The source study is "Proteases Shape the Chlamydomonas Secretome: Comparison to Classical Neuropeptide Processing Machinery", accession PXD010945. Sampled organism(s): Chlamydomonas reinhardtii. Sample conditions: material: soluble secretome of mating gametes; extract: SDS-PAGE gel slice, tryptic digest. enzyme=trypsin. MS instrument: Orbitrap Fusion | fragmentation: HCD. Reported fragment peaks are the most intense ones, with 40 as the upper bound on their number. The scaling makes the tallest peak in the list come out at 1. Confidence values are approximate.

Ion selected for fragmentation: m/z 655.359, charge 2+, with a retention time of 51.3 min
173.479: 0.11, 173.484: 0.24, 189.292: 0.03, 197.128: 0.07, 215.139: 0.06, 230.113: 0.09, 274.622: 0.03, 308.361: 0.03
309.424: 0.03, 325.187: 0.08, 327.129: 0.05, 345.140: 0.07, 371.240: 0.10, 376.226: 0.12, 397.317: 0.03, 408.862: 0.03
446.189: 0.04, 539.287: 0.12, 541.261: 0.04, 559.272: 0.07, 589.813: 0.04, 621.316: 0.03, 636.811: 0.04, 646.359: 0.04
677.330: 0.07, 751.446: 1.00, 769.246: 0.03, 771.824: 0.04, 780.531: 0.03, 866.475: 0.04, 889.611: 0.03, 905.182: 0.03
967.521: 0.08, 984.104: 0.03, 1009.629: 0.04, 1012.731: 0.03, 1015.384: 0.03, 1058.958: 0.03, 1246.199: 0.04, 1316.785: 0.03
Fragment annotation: y3 +PVR 371.240, y7 751.446, y7++ 376.226, y8 +D 866.475, y9 +T 967.521, b2 +LT 215.139, b5 +QTD 559.272, y10-H2O++ 539.287, y11-H2O++ 589.813, b2-H2O 197.128, b3-H2O 325.187, b5-H2O 541.261, precursor-H2O++ 646.359, int. TQ 230.113, int. QTD-H2O 327.129, int. QTD 345.140, int. TQTD 446.189
Likeliest peptide: LTQTDPPSVPVR
Conf.: fairly confident, 90%
Also possible: none found
Mods: none
Formula: C57H96N16O19
Intensity explained: 66%
Protein: Methionine aminopeptidase 2 (CHLRE_16g652100v5, A8J9E6)
Location: 147-158
Measured neutral mass: 1308.703 Da